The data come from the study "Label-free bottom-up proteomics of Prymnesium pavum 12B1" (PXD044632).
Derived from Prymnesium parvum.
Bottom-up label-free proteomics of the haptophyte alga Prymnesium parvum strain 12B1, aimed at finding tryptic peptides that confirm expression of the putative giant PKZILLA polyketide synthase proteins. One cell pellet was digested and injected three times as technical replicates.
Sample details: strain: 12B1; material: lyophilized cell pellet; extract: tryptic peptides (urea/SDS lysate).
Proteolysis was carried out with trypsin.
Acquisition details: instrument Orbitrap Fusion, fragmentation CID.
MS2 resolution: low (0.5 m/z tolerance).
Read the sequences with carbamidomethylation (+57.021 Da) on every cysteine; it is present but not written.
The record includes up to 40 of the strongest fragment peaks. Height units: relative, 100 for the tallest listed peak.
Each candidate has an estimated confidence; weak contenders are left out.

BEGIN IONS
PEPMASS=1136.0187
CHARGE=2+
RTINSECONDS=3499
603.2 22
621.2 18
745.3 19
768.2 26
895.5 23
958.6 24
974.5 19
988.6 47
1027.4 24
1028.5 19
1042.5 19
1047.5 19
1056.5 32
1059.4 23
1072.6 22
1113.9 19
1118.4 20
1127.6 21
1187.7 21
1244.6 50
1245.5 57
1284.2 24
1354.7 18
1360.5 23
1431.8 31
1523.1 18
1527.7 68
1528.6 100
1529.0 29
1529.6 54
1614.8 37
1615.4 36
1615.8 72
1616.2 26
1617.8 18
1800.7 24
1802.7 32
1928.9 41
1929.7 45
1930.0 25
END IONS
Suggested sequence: LGATQGESPADGEASEEAVEAPR
Probability correct: 90%
Modifications: none
Molecular formula: C92H147N27O40
Calculated monoisotopic mass: 2270.0299 Da
Error: -3.1 ppm
Cleavages seen: 6 of 22
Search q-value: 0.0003
From protein: Peroxisomal membrane protein PEX16 (AB1Y20_022122, A0AB34JIL2)
Position in protein: 87-109
Neutral mass: 2270.023 Da
Peak identities: b10-NH3 = 895.5, b11 = 1027.4, b11 13C = 1028.5, y11 = 1187.7, y12 = 1244.6, b15-NH3 = 1354.7, y15 = 1527.7, y16 = 1614.8, y18 = 1800.7, y19 = 1928.9, y19 13C = 1929.7